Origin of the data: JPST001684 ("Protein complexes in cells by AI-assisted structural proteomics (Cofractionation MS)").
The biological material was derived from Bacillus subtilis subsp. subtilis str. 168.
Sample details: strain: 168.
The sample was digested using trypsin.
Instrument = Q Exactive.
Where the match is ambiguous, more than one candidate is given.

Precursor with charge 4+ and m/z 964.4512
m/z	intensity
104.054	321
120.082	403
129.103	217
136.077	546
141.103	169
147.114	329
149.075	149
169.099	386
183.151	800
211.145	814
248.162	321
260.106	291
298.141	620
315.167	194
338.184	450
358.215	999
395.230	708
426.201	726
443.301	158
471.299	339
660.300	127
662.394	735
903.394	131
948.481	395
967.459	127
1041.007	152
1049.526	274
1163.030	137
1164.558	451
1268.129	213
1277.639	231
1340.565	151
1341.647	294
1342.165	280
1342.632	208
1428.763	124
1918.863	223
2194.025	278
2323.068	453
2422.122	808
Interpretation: MQGYDVLHPMGWDAFGLPAEQYALDTGNDPAVFTK
Confidence in the match: high
Modifications: none
Elemental formula: C175H252N42O53S2
Calculated mass: 3853.7756 Da
Mass error: +0.0 ppm
Explained intensity: 63%
Bond coverage: 11 of 34
Protein match: Leucine--tRNA ligase (leuS, P36430)
Location: 67-101
Species: Bacillus subtilis
Observed mass: 3853.776 Da
Residues the ladder does not order: M1-Q2, G3-G16, P18-A23, G27-D29, P30-V32
Peak identities: 147.114 is y1 | 248.162 is y2 | 395.230 is y3 | 662.394 is y6 | 948.481 is y9 | 1049.526 is y10 | 1164.558 is y11 | 1277.639 is y12 | 260.106 is b2 | 903.394 is b16²⁺ | 1918.863 is b17 | 129.103 is y1-H2O | 141.103 is int. PA-CO | 169.099 is int. PA | 183.151 is int. LP-CO | 211.145 is int. LP | 298.141 is int. PAE | 426.201 is int. PAEQ | 660.300 is int. PAEQYA | 104.054 is imm M | 120.082 is imm F | 136.077 is imm Y